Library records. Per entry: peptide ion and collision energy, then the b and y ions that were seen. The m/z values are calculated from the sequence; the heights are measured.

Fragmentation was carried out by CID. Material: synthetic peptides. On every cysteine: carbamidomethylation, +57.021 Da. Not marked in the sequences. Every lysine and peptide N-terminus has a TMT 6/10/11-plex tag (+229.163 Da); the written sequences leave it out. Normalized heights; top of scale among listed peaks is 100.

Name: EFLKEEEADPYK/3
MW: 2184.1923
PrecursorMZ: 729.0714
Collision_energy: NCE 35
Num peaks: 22
359.213 2 b1
376.276 6 y1
488.815 3 b4++
506.281 1 b2
539.339 3 y2
553.337 6 b5++
617.858 9 b6++
619.365 2 b3
636.392 78 y3
682.379 19 b7++
717.898 5 b8++
751.419 3 y4
775.411 100 b9++
783.924 2 y9++
822.456 3 y5
823.938 2 b10++
840.466 1 y10++
905.469 1 b11++
914.001 3 y11++
951.498 2 y6
1080.541 2 y7
1549.815 2 b9

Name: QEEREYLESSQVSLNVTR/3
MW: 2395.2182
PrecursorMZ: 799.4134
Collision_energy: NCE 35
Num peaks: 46
276.167 3 y2
358.229 18 b1
375.235 6 y3
386.711 8 b4++
451.232 10 b5++
458.764 2 y8++
487.271 50 b2
489.278 19 y4
532.764 23 b6++
545.796 3 y10++
589.306 37 b7++
602.362 18 y5
610.318 2 y11++
616.314 27 b3
653.827 40 b8++
666.859 5 y12++
689.394 69 y6
697.344 11 b9++
740.859 13 b10++
748.391 8 y13++
772.415 21 b4
788.462 77 y7
804.889 13 b11++
812.912 5 y14++
854.423 66 b12++
890.963 13 y15++
897.939 37 b13++
901.458 3 b5
916.521 19 y8
954.481 13 b14++
955.484 100 y16++
1003.553 26 y9
1011.503 63 b15++
1061.037 8 b16++
1064.521 3 b6
1090.585 61 y10
1111.561 48 b17++
1177.605 3 b7
1219.628 13 y11
1306.648 5 b8
1332.712 3 y12
1393.680 2 b9
1480.712 2 b10
1495.775 3 y13
1608.770 2 b11
1624.818 2 y14

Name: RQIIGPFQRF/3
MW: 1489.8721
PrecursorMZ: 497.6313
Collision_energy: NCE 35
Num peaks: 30
166.086 8 y1
193.639 8 b1++
257.669 30 b2++
299.161 4 y4++
314.211 27 b3++
322.187 7 y2
347.687 34 y5++
370.753 36 b4++
376.198 16 y6++
386.271 18 b1
399.263 65 b5++
432.740 7 y7++
447.790 43 b6++
450.246 22 y3
489.282 4 y8++
514.330 1 b2
521.324 51 b7++
553.311 1 y9++
585.353 51 b8++
597.314 26 y4
627.414 8 b3
663.404 14 b9++
694.367 39 y5
740.498 8 b4
751.389 100 y6
797.519 5 b5
864.473 15 y7
977.557 8 y8
1041.641 1 b7
1105.615 3 y9